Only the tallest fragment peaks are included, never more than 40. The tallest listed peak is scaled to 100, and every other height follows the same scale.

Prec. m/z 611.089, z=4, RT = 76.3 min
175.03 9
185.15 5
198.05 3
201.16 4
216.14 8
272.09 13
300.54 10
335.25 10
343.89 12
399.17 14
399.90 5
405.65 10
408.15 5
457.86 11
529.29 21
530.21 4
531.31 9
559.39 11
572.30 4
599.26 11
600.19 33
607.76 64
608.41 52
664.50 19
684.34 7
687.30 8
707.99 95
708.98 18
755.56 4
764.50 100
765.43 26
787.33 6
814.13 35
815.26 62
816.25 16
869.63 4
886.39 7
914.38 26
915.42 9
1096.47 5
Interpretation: RN[+0.9840]SGLASQVISLPPFQVDLSRR
ID confidence: 0.75
Competing matches: RN[+0.9840]SGLASQVISIPPFQVDLSRR (prob. 0.20)
Mass alone cannot separate the I and L versions.
Assignments under the best match:
- 175.03: y1
- 272.09: b2
- 300.54: b6++
- 399.17: b4-NH3 or b8-H2O++
- 408.15: b8++
- 457.86: b9++
- 529.29: b5
- 530.21: b5 isotope
- 531.31: y4
- 559.39: y9++
- 572.30: a6
- 600.19: b6
- 607.76: y10++
- 664.50: y11++
- 687.30: b7
- 707.99: y12++
- 755.56: y13-H2O++
- 764.50: y13++
- 787.33: a8
- 814.13: y14++
- 815.26: b8
- 816.25: b8 isotope
- 886.39: a9
- 914.38: b9
- 915.42: b9 isotope
- 1096.47: b11-H2O

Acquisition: The peptides result from digestion with trypsin. The instrument was Orbitrap Fusion, and the fragmentation method was HCD. Expect fragment mass errors of up to 0.5 m/z.